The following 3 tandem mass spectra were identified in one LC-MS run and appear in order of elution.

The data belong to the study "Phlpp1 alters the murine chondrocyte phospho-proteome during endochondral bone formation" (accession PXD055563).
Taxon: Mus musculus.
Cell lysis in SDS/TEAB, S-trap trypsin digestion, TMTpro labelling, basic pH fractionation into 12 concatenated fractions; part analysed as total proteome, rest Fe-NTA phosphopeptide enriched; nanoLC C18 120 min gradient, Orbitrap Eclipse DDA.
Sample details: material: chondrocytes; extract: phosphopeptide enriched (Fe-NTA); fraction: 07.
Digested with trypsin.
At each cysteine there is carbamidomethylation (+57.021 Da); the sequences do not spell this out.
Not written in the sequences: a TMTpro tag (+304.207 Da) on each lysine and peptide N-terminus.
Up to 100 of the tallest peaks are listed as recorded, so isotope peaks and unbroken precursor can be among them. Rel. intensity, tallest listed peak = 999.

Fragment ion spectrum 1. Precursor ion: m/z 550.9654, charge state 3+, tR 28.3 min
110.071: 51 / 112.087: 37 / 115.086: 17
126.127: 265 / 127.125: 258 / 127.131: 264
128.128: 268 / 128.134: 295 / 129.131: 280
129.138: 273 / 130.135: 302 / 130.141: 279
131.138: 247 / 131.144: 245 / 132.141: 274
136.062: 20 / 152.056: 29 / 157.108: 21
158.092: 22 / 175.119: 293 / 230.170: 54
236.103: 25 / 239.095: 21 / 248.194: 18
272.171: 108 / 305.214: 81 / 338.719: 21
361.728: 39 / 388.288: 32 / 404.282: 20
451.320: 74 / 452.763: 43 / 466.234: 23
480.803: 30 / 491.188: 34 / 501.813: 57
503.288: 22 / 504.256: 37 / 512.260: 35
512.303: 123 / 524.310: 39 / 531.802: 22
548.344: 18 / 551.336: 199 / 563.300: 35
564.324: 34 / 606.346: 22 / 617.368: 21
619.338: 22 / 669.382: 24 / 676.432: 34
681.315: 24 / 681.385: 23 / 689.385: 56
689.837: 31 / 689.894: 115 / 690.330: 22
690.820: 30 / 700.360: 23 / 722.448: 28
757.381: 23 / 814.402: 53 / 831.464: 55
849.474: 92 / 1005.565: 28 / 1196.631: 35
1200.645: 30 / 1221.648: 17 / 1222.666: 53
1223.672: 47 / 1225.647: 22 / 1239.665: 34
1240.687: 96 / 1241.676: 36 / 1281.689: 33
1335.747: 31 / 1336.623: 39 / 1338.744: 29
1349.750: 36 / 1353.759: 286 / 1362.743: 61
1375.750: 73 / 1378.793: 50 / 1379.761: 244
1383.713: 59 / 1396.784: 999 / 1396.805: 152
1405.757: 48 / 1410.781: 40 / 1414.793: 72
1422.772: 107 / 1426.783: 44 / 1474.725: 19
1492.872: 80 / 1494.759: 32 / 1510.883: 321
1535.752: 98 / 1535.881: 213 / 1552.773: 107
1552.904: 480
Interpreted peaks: 175.119 is y1 +R; 722.448 is y3 +KD; 361.728 is y3++; 548.344 is b2 +SR; 157.108 is y1-H2O; 158.092 is y1-NH3; 1005.565 is y6-H3PO4; 503.288 is y6-H3PO4++; 617.368 is b3-H3PO4; 831.464 is b5-H3PO4; 1378.793 is b7-H3PO4; 689.894 is b7-H3PO4++; 112.087 is immonium R-NH3; 305.214 is tag ion; 126.127 is reporter; 127.125 is reporter; 127.131 is reporter; 128.128 is reporter; 128.134 is reporter; 129.131 is reporter; 129.138 is reporter; 130.135 is reporter; 130.141 is reporter; 131.138 is reporter; 131.144 is reporter; 132.141 is reporter
Shortlist:
* SRS(ph)VDKDR | highly likely, 90%

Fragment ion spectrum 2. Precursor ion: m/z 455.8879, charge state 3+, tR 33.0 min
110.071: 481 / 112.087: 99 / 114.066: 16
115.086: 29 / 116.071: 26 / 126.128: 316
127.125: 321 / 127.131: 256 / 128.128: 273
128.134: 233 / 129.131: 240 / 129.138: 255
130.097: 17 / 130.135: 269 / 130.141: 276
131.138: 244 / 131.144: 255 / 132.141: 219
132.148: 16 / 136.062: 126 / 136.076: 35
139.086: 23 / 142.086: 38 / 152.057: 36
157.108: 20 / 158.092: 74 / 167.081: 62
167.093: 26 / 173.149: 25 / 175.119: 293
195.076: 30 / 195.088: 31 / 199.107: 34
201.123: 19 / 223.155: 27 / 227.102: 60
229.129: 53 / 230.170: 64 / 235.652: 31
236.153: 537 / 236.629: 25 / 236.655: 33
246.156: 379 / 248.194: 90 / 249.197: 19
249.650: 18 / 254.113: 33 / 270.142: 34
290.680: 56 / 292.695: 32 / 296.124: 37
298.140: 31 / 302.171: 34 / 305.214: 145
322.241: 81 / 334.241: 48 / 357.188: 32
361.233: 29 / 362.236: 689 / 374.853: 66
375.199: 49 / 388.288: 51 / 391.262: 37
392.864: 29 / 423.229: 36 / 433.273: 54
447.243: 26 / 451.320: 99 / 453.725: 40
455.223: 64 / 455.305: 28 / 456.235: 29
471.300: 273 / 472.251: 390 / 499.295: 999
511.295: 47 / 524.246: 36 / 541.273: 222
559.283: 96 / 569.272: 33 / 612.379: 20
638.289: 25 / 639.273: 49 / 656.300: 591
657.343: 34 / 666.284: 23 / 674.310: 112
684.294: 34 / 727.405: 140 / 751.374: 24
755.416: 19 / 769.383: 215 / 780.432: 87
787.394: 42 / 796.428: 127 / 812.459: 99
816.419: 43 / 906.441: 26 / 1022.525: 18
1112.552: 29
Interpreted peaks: 175.119 is y1 +R; 246.156 is y2 +A; 375.199 is y3 +E; 472.251 is y4 +P; 236.629 is y4++; 362.236 is b1 +G; 499.295 is b2 +H; 612.379 is b3 +L; 727.405 is b4 +D; 157.108 is y1-H2O; 158.092 is y1-NH3; 229.129 is y2-NH3; 357.188 is y3-H2O; 541.273 is y5-H3PO4; 656.300 is y6-H3PO4; 769.383 is y7-H3PO4; 906.441 is y8-H3PO4; 453.725 is y8-H3PO4++; 796.428 is b5-H3PO4; 447.243 is b6-H3PO4++; 1022.525 is b7-H3PO4; 334.241 is a1; 471.300 is a2; 423.229 is prec-H3PO4+++; 199.107 is int PE-CO; 227.102 is int PE; 298.140 is int PEA; 110.071 is immonium H; 112.087 is immonium R-NH3; 305.214 is tag ion; 126.128 is reporter; 127.125 is reporter; 127.131 is reporter; 128.128 is reporter; 128.134 is reporter; 129.131 is reporter; 129.138 is reporter; 130.135 is reporter; 130.141 is reporter; 131.138 is reporter; 131.144 is reporter; 132.141 is reporter; 132.148 is reporter
Shortlist:
* GHLDS(ph)PEAR | almost certain, 99%

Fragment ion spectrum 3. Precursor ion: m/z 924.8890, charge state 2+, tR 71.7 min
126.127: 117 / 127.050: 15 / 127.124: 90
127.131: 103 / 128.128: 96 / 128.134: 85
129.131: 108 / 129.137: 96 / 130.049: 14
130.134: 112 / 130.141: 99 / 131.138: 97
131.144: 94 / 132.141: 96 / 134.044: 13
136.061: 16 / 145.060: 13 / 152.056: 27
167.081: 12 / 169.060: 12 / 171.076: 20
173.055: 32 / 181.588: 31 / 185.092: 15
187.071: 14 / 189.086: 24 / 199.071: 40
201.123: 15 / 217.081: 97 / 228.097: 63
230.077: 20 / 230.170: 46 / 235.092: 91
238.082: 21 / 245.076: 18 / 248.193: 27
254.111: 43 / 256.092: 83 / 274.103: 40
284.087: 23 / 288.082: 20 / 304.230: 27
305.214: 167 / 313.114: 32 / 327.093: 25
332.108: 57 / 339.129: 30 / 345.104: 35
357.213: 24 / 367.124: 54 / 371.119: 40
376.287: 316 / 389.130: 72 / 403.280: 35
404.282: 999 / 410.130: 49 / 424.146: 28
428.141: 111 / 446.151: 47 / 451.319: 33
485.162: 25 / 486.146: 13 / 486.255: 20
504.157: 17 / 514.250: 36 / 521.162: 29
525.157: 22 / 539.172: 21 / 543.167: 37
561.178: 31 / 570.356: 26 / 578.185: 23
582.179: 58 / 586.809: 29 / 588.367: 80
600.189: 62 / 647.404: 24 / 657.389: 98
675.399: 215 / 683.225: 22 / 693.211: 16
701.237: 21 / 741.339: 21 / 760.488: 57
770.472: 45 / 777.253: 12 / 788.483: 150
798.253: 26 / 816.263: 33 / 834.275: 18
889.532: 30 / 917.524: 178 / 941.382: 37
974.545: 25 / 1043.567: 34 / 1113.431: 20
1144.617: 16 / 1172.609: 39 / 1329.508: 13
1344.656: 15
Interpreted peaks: 235.092 is y2 +TD; 404.282 is b1 +V; 588.367 is b3 +PS; 675.399 is b4 +S; 788.483 is b5 +L; 917.524 is b6 +E; 974.545 is b7 +G; 217.081 is y2-H2O; 332.108 is y3-H2O; 389.130 is y4-H2O; 504.157 is y5-H2O; 561.178 is y6-H2O; 777.253 is y8-H3PO4; 834.275 is y9-H3PO4; 570.356 is b3-H2O; 657.389 is b4-H2O; 770.472 is b5-H2O; 1043.567 is b8-H3PO4; 1172.609 is b9-H3PO4; 1344.656 is b11-H3PO4; 376.287 is a1; 647.404 is a4; 760.488 is a5; 889.532 is a6; 145.060 is int GD-CO; 167.081 is int PS-H2O; 169.060 is int EG-H2O; 173.055 is int GD; 185.092 is int PS; 187.071 is int EG; 201.123 is int SL; 230.077 is int GDG; 256.092 is int GDT-H2O; 274.103 is int GDT; 288.082 is int DGD; 345.104 is int GDGD; 514.250 is int PSSLE; 305.214 is tag ion; 126.127 is reporter; 127.124 is reporter; 127.131 is reporter; 128.128 is reporter; 128.134 is reporter; 129.131 is reporter; 129.137 is reporter; 130.134 is reporter; 130.141 is reporter; 131.138 is reporter; 131.144 is reporter; 132.141 is reporter
Shortlist:
* VPSSLEGS(ph)EGDGDTD | highly likely, 95%